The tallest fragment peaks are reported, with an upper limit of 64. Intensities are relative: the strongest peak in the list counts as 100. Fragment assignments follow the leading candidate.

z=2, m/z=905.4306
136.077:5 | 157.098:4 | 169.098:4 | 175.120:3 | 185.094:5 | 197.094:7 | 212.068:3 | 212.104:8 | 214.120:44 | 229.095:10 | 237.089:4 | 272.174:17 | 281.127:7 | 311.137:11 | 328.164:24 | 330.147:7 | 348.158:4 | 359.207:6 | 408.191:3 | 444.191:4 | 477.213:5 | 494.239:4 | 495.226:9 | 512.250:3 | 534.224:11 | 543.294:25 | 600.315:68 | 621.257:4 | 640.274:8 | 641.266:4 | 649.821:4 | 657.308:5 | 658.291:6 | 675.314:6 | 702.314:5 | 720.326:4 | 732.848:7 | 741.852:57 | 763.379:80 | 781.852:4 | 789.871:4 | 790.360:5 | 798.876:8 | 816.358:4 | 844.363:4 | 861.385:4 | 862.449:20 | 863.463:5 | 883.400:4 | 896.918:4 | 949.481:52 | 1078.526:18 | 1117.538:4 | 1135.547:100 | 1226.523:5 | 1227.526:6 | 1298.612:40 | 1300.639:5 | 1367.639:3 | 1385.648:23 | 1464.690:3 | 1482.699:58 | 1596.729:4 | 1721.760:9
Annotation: 175.120 y1 +R, 272.174 y2 +P, 359.207 y3 +S, 543.294 y5 +PS, 600.315 y6 +G, 763.379 y7 +Y, 862.449 y8 +V, 949.481 y9 +S, 1078.526 y10 +E, 1135.547 y11 +G, 1298.612 y12 +Y, 1385.648 y13 +S, 1482.699 y14 +P, 741.852 y14 2+, 1596.729 y15 +N, 798.876 y15 2+, 214.120 b2 +VN, 328.164 b3 +N, 512.250 b5 +PS, 675.314 b6 +Y, 861.385 b8 +GE, 1117.538 y11-H2O, 1367.639 y13-H2O, 1464.690 y14-H2O, 732.848 y14-H2O 2+, 789.871 y15-H2O 2+, 790.360 y15-NH3 2+, 197.094 b2-NH3, 311.137 b3-NH3, 408.191 b4-NH3, 494.239 b5-H2O, 495.226 b5-NH3, 657.308 b6-H2O, 658.291 b6-NH3, 896.918 parent-NH3 2+, 157.098 internal-PS-CO, 185.094 internal-PS, 212.104 internal-NP, 229.095 internal-NN, 330.147 internal-PSY-H2O, 348.158 internal-PSY, 534.224 internal-PSYGE, 621.257 internal-PSYGES, 136.077 Y immonium
Shortlist:
#1 VNNPSYGESVYGPSSPR (99%)
Calculated mass: 1808.8329 Da; Explained intensity: 89%; Taxon: Homo sapiens; Observed mass: 1808.847 Da; Stretches of unproven order: V1-N2, P13-S14

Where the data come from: The analysed material came from Homo sapiens. Fragmentation was done with HCD.